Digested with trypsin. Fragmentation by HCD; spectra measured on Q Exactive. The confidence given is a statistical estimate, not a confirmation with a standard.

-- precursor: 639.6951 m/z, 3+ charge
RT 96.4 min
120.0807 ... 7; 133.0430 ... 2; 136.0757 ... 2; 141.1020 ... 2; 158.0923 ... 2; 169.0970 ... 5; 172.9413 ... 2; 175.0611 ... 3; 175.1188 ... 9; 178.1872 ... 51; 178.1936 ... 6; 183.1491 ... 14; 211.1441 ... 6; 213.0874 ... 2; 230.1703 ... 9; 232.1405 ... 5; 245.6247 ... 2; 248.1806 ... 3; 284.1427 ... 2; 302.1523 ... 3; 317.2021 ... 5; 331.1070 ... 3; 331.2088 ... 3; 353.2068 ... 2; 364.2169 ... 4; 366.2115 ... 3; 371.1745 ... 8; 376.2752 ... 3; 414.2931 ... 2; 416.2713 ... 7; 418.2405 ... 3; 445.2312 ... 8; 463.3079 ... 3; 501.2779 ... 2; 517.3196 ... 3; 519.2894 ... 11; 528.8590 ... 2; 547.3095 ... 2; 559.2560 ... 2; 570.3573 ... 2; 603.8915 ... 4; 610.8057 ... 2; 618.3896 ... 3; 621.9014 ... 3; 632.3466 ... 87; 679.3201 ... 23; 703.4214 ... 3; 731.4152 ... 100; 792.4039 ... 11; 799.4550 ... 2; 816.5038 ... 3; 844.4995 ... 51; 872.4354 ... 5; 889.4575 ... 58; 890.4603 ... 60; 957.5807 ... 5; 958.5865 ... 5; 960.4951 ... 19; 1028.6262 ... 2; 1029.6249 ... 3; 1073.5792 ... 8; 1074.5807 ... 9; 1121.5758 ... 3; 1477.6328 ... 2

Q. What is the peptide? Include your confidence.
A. (tmt)-SVTDVIIAPLC(cam)TSVGR [99%]

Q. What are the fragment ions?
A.
b5	731.4152
b4	632.3466
y8 iso1	890.4603
y8	889.4575
b6	844.4995
y6	679.3201
y9	960.4951
internal-PL-CO	183.1491
y7	792.4039
y5	519.2894
y1	175.1188
y10 iso1	1074.5807
intact tag	230.1703
y10	1073.5792
internal-PLC(cam)	371.1745
y8++	445.2312
b2	416.2713
internal-PL	211.1441
b7 iso1	958.5865
internal-AP	169.0970
y8-NH3	872.4354
b1	317.2021
y2	232.1405
b7	957.5807
a6	816.5038
y4	418.2405
b3	517.3196
a5	703.4214
y3	331.2088
internal-AP-CO	141.1020
y1-NH3	158.0923
b8	1028.6262
y5-H2O	501.2779
internal-PLC(cam)TS	559.2560
imm(C(cam))	133.0430

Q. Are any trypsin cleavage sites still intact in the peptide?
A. None present.

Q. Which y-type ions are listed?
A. y1, y2, y3, y4, y5, y6, y7, y8, y9 and y10.

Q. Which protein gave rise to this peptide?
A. Caveolin-2 (CAV2, P51636), residues 135 to 150.

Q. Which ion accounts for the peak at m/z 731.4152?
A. m/z 731.4152 represents b5, namely the first 5 residues (SVTDV), charge 1+.